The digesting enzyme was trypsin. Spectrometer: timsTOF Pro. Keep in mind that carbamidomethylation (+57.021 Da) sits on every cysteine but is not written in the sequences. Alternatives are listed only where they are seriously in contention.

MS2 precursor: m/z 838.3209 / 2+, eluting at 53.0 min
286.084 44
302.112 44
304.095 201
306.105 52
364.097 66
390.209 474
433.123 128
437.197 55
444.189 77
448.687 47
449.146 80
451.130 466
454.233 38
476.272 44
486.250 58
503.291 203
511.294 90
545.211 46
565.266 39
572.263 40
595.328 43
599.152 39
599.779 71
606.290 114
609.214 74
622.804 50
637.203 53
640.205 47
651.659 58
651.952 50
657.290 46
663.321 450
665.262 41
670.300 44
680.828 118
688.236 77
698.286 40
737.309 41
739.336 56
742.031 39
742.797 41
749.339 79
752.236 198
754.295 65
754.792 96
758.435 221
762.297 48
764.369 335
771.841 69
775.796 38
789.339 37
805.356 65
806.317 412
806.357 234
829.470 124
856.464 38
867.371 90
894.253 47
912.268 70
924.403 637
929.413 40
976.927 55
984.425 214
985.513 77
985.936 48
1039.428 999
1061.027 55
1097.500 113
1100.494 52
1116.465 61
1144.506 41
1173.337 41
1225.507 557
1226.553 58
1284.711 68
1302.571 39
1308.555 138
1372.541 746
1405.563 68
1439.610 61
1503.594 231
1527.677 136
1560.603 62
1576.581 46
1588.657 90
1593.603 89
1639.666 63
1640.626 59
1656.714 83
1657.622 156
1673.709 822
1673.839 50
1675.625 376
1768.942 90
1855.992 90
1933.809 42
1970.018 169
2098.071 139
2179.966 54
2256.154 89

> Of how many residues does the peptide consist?
14 residues.

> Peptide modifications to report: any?
Yes. What should be reported: oxidation on M4.

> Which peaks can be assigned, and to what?
390.209 y4 | 503.291 y5 | 663.321 y6 | 764.369 y7 | 924.403 y8 | 1039.428 y9 | 1225.507 y10 | 1372.541 y11 | 1503.594 y12 | 1560.603 y13 | 304.095 b3 | 451.130 b4 | 637.203 b5 | 752.236 b6 | 912.268 b7 | 1173.337 b9 | 286.084 b3-H2O | 433.123 b4-H2O | 688.236 b6-CH4SO | 894.253 b7-H2O | 609.214 a5 | 806.317 parent-CH4SO++ | 1675.625 parent | 302.112 internal WD | 449.146 internal M(+15.99)WD

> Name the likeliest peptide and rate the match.
* DGMM(+15.99)WDCTCIGSAR (prob. 0.99)